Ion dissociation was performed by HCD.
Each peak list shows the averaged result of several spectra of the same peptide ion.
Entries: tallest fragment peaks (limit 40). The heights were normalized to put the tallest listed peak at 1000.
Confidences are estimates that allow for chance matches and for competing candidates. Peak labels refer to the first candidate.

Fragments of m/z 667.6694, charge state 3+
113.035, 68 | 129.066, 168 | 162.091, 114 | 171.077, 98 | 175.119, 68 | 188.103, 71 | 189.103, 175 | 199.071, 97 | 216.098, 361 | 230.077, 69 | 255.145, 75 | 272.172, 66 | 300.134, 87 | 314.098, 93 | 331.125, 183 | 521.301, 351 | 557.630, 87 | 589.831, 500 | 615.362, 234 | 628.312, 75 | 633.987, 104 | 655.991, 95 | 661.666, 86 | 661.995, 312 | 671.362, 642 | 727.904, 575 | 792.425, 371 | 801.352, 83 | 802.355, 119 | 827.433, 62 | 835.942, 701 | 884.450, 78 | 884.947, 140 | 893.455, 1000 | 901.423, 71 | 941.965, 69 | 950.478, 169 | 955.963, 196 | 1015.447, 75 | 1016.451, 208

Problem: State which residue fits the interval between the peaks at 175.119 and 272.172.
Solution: The observed gap, 97.053, agrees with the residue mass of proline (P), 97.053.

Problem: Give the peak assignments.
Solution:
y15++: 893.455
y14++: 835.942
y11++: 671.362
y12++: 727.904
y10++: 589.831
y13++: 792.425
b2+: 216.098
y9++: 521.301
p-NH3+++: 661.995
y5+: 615.362
b3+: 331.125
y16++: 950.478
y15-NH3++: 884.947
y16+++: 633.987
b2-NH3+: 199.071
b3-NH3+: 314.098
y14+++: 557.630
p-H2O+++: 661.666
y15-H2O++: 884.450
y2-NH3+: 255.145
a2+: 188.103
internal ND: 230.077
y16-NH3++: 941.965
y1+: 175.119
y2+: 272.172
y14-NH3++: 827.433

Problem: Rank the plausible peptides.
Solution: TNDSELYHGNRVPFVPR
Estimated confidence: very strong, 99%